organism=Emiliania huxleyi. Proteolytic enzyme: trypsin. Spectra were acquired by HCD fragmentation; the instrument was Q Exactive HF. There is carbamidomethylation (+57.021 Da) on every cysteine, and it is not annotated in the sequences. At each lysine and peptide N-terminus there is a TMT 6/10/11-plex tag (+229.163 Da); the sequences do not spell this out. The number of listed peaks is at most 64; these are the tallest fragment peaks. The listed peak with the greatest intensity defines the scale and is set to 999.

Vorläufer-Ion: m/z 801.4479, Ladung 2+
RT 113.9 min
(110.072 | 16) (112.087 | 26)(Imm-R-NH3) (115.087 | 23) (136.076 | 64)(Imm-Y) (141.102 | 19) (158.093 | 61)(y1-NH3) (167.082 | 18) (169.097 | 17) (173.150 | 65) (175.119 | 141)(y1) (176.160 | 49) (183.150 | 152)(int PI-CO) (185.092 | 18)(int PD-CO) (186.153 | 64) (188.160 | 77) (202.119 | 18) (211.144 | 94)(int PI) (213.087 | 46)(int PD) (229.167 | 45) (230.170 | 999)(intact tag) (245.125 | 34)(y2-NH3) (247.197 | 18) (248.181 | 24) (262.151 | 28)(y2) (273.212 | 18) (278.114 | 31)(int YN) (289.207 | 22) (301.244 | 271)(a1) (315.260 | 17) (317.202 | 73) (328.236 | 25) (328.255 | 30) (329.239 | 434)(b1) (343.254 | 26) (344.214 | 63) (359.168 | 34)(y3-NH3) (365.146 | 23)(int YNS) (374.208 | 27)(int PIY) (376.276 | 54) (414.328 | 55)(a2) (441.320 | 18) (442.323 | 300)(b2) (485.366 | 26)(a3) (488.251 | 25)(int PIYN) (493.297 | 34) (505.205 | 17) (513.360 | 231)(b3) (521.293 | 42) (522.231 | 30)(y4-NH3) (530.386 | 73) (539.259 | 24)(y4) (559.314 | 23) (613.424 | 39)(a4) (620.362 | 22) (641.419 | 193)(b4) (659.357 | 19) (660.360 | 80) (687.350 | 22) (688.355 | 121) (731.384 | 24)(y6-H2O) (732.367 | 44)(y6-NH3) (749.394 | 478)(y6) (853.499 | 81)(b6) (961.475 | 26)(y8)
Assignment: VLAQPDPIYNSR, 0.99
Elemental formula: C69[13C]4H117N18[15N]O21
Precursor error: +2.3 ppm
Backbone bonds with an ion: 8 of 11
Measured neutral mass: 1600.881 Da
Order taken from the database: P5-D6, P7-I8, Y9-N10